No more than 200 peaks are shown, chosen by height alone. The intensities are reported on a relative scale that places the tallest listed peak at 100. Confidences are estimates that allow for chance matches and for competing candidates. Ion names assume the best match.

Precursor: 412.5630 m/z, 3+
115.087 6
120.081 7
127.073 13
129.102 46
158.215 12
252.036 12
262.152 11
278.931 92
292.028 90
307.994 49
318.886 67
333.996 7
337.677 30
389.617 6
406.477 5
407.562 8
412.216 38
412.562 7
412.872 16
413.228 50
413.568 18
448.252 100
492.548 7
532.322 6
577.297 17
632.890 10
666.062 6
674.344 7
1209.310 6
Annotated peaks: 262.152 is y_2 | 448.252 is y_4 | 577.297 is y_5 | 674.344 is y_6 | 337.677 is y_6(2+) | 412.562 is p(3+) | 120.081 is imm F
Best candidate: GKKFTPESVSR
Confidence: probable, 90%
PTMs: none
Precursor mass error: +0.1 ppm
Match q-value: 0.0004
Source protein: Transcriptional regulatory protein RcsB (rcsB, P69409)
Location: 126-136
Species: Escherichia coli
Observed mass: 1234.667 Da
Residues whose order the peaks leave open: G1-T5, S8-V9, S10-R11

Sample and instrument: The sample material stems from Escherichia coli. Recorded for this sample: strain: chi1488 (minicell-producing); material: minicells (cell poles); extract: anti-GFP pull-down of MS2-GFP-bound RNA, on-bead tryptic digest. Protein cleavage by trypsin. Spectrometer: Q Exactive Plus. Note that fragments of known charge are reported as if singly charged.